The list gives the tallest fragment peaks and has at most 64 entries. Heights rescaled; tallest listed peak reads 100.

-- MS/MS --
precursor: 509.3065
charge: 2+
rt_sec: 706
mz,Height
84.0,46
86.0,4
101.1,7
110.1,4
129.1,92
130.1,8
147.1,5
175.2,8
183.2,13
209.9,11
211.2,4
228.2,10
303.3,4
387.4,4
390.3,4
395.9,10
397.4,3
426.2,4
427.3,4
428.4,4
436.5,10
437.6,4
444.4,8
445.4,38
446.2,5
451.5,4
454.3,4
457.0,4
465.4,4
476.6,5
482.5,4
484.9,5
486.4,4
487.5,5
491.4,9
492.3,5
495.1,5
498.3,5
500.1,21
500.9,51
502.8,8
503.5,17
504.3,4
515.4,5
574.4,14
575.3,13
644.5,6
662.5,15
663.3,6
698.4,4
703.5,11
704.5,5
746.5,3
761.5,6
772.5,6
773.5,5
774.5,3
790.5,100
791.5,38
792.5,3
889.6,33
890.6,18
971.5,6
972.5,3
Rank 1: KVSEAISRK - 99%
Formula: C43H80N14O14
Monoisotopic mass: 1016.5978 Da
Share of listed intensity explained: 60%
Protein match: Uncharacterized protein (TGME49_225690, S8G5U5)
Measured neutral mass: 1016.598 Da
Order taken from the database: none
Fragment ions: y7 = 790.5, y1-H2O = 129.1, y7 13C = 791.5, y8++ = 445.4, y8 = 889.6, prec-H2O++ = 500.1, y8 13C = 890.6, y4 = 503.5, y5 = 574.4, y6 = 703.5, b2 = 228.2, y7++ = 395.9, b8++ or y8-H2O++ = 436.5, b4 = 444.4, y7-H2O = 772.5, y1 = 147.1, y6 13C = 704.5, b5-NH3 = 498.3, b5 = 515.4, y4 13C = 504.3, y3 = 390.3, b7-NH3 = 698.4, y4-NH3 = 486.4, y2 = 303.3, b2-NH3 = 211.2

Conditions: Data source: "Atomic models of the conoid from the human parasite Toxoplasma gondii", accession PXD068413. The sample was sourced from Toxoplasma gondii. Enzymatic digestion was performed using trypsin. Acquisition instrument: Orbitrap Eclipse. Fragment masses are of low resolution, good to about 0.5 m/z.